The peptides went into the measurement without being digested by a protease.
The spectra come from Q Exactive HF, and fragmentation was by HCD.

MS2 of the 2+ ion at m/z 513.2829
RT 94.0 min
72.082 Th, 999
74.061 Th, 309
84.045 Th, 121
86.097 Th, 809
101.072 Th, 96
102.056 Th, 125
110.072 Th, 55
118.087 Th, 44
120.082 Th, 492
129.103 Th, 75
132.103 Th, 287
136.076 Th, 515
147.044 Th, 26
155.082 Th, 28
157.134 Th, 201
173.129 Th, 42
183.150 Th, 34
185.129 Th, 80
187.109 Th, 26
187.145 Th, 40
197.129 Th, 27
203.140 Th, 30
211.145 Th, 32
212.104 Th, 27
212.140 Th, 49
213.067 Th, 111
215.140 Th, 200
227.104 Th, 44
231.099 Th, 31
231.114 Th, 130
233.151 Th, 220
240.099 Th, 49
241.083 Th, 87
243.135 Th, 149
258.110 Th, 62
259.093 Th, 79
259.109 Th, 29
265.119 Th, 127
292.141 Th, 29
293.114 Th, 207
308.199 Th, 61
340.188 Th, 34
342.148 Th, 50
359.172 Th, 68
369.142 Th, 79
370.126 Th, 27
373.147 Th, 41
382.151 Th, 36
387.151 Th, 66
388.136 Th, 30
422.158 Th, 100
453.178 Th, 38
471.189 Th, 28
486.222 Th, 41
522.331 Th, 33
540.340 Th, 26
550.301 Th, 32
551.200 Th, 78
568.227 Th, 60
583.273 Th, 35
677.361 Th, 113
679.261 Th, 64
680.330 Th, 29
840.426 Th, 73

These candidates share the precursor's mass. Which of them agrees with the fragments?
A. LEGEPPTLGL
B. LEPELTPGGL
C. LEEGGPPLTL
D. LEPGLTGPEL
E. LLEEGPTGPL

C, namely LEEGGPPLTL. Matched ions (b and y): 2 for A, 3 for B, 7 for C, 3 for D and 1 for E.

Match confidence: high
Peaks accounted for: 132.103: y1, 233.151: y2, 540.340: y5, 243.135: b2, 486.222: b5, 583.273: b6, 680.330: b7, 522.331: y5-H2O, 215.140: a2, 212.104: int(GGP), 308.199: int(PPL), 74.061: immonium T, 84.045: immonium E-H2O, 86.097: immonium L/I, 102.056: immonium E